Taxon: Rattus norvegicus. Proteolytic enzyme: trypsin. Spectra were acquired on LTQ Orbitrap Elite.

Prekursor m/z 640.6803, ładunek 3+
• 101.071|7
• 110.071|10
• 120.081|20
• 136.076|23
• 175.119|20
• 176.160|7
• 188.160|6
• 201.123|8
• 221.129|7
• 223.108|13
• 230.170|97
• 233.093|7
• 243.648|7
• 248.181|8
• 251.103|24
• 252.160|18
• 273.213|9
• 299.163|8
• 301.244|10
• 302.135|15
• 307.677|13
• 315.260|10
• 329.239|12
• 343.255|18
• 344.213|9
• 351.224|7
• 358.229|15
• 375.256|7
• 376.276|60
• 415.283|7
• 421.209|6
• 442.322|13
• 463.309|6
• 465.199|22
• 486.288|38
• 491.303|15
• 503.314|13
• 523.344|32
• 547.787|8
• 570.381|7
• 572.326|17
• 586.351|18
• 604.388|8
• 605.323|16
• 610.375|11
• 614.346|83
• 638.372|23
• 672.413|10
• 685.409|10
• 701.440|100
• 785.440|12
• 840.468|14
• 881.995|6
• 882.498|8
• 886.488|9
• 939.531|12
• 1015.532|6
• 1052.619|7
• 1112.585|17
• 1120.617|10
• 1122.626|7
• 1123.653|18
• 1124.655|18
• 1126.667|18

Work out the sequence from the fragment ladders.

The neutral mass of the precursor (m/z 640.6803, 3+) is 1919.019 Da.

y ions: C-terminus first, starting mass water plus a proton (19.018):
y1 376.276: +357.258 = K(+229.16)
y2 523.344: +147.068 = F
y3 638.372: +115.028 = D
y4 785.440: +147.068 = F
y5 886.488: +101.048 = T
y6 1015.532: +129.044 = E
y7 1112.585: +97.053 = P
Whole peptide (MH+) minus the last y ion: 807.44 = a gap that this step does not resolve

b ladder, read from the N-terminal end, beginning with a proton (1.007):
b1 358.229: +357.222 = Q with the terminal +229.16
b2 486.288: +128.059 = Q
b3 614.346: +128.058 = Q

Joining the ladders at b 614.346 and y 1112.585: 194.10 = possibly P + P

Result: (tmt)-QQQ[194.10 Da]PETFDFK(tmt), incomplete where a mass is shown.

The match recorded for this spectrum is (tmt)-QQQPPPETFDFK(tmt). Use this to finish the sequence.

The gap of 194.10 is PP, calculated 194.106.
Total: 1919.019 Da calculated, 1919.019 Da from the precursor.

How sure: very strong
Peak annotations:
376.276 → y1
523.344 → y2
638.372 → y3
785.440 → y4
886.488 → y5
1015.532 → y6
1112.585 → y7
605.323 → y8 2+
358.229 → b1
486.288 → b2
614.346 → b3
547.787 → y7-H2O 2+
586.351 → a3
421.209 → internal-PPPE
101.071 → imm Q
120.081 → imm F
230.170 → intact tag